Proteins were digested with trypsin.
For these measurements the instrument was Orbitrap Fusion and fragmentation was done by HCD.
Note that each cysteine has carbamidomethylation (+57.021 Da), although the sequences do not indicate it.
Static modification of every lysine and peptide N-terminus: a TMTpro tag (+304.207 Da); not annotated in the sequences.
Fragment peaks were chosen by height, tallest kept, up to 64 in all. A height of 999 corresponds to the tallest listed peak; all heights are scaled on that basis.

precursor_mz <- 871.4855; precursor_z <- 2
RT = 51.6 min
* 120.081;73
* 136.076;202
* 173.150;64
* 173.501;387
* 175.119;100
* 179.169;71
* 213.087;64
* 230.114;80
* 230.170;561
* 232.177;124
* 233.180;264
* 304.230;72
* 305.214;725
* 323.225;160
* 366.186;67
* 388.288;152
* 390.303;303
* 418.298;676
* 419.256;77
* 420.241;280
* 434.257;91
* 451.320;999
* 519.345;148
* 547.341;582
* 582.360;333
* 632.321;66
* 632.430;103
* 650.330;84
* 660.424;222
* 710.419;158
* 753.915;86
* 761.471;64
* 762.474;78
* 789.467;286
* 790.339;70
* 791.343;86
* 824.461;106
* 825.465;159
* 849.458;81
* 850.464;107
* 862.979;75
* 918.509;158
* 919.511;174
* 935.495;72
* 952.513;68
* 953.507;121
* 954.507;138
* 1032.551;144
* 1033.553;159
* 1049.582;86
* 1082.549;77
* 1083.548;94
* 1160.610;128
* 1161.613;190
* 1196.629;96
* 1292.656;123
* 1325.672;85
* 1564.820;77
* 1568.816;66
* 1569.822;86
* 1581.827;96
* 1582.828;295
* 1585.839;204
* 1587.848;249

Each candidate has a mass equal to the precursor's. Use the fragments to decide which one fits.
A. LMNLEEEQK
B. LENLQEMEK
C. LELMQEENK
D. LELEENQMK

The answer is D. Counting the matched b and y ions gives 2 for A, 3 for B, 6 for C and 13 for D.

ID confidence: 0.99
Marked peaks: 305.214 is whole tag, 390.303 is a1, 418.298 is b1, 451.320 is y1, 519.345 is a2, 547.341 is b2, 582.360 is y2, 632.430 is a3, 660.424 is b3, 710.419 is y3, 761.471 is a4, 789.467 is b4, 824.461 is y4, 862.979 is parent-NH3++, 918.509 is b5, 919.511 is b5 isotope, 935.495 is y5-H2O, 953.507 is y5, 954.507 is y5 isotope, 1032.551 is b6, 1033.553 is b6 isotope, 1082.549 is y6, 1083.548 is y6 isotope, 1160.610 is b7